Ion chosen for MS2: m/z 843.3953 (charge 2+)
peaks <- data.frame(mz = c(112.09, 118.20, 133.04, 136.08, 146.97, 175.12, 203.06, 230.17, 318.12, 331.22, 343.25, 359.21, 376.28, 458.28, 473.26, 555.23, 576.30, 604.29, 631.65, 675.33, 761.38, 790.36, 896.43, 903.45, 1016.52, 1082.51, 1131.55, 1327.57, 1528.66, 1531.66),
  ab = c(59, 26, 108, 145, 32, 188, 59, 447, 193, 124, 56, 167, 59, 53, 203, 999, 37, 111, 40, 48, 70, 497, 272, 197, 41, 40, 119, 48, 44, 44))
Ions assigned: immonium R-NH3 112.09, immonium C(cam) 133.04, immonium Y 136.08, y1 175.12, tag ion 230.17, y2-NH3 318.12, a1 331.22, b1 359.21, b2 473.26, y4 555.23, a3 576.30, b3 604.29, b4 675.33, b5 790.36, y7 896.43, b6 903.45, b7 1016.52, y9 1082.51, b8 1131.55, y11 1327.57
Ranking:
  [TMT6plex]-ENMADLIDGYC[Carbamidomethyl]R	secure, 99%
Formula: C67[13C]4H113N18[15N]O24S2
Calculated mass: 1684.7752 Da
Explained intensity: 89%
Cleavages seen: 9 of 11
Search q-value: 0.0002
Precursor neutral mass: 1684.776 Da
Cleavage: one end was not made by the enzyme

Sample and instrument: Taxon: Homo sapiens. The digestion used trypsin.